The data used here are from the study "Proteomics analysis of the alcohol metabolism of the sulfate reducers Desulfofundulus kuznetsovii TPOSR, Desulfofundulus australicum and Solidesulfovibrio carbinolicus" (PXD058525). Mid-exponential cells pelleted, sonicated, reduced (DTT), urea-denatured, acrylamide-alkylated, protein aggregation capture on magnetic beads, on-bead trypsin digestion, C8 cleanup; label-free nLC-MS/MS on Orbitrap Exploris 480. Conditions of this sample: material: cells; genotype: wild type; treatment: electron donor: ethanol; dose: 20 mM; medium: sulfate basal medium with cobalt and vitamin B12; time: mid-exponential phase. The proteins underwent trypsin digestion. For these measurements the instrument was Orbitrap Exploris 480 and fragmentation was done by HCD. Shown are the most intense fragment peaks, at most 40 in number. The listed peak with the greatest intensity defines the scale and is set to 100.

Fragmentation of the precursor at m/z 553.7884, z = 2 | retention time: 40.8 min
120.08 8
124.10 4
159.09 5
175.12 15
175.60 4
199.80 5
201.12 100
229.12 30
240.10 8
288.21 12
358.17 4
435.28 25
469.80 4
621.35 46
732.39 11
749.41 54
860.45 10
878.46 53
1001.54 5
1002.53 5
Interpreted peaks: [(120.08, "imm. F"), (159.09, "imm. W"), (175.12, "y1"), (201.12, "a2"), (229.12, "b2"), (288.21, "y2"), (358.17, "b3"), (435.28, "y3"), (621.35, "y4"), (732.39, "y5-NH3"), (749.41, "y5"), (860.45, "y6-H2O"), (878.46, "y6")]
Shortlist: {"DLEQWFLR": "firm"}
Modified residues: none
Molecular formula: C52H75N13O14
Calculated monoisotopic mass: 1105.5556 Da
Mass error: +6.0 ppm
Share of listed intensity explained: 91%
Bonds covered: 6 of 7
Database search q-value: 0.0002
Source protein: Leucine--tRNA ligase (leuS, A0A4P6HP58)
Location: 186-193
Neutral mass: 1105.562 Da